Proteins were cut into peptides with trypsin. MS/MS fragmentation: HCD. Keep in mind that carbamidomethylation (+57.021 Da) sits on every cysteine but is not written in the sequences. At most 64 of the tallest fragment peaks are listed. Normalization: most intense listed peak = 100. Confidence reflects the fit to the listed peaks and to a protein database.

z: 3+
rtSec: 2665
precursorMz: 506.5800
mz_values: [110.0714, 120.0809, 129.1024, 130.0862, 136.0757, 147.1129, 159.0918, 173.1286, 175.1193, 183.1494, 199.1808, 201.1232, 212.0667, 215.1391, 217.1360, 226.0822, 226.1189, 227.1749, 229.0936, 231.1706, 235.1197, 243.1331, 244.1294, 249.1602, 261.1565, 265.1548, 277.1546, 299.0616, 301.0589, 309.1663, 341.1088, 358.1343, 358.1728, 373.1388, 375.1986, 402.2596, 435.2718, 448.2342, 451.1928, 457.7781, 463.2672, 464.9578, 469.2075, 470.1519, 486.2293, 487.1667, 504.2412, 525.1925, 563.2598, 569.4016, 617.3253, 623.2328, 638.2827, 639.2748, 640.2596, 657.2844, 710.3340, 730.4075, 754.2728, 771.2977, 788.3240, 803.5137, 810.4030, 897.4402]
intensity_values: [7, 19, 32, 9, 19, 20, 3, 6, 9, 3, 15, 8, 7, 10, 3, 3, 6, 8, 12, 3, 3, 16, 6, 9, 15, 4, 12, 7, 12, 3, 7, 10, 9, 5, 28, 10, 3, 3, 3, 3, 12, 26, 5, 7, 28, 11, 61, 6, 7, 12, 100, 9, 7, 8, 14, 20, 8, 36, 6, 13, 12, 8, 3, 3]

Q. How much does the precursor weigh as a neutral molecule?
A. 1516.718 Da, from (m/z − 1.00728) × 3.

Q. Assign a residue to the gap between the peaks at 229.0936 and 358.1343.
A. It works out to 129.0407, which fits glutamate (E) (residue mass 129.0426).

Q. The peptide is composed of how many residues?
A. Peptide length = 13 residues.

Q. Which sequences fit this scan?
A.
1. NNEEIGMLLENNK 0.99

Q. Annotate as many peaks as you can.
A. y5 617.3253, y4 504.2412, y6 730.4075, y1-H2O 129.1024, y3 375.1986, y4-H2O 486.2293, y1 147.1129, b6 657.2844, int(EI) 243.1331, y2 261.1565, int(LL-CO) 199.1808, b6-NH3 640.2596, b7-NH3 771.2977, b2 229.0936, b7 788.3240, b3 358.1343, int(EI-CO) 215.1391, y3-NH3 358.1728, y1-NH3 130.0862, int(LL) 227.1749, b6-H2O 639.2748, b3-NH3 341.1088, b2-NH3 212.0667, b4-NH3 470.1519, y2-NH3 244.1294, y5^2+ 309.1663

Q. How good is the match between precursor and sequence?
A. A theoretical m/z of 506.5803 puts the error at -0.6 ppm.

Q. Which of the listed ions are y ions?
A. y1, y2, y3, y4, y5 and y6.

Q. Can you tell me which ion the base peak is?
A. m/z 617.3253, ion y5, the last 5 residues (LENNK), charge 1+.

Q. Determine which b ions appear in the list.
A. b2, b3, b6 and b7.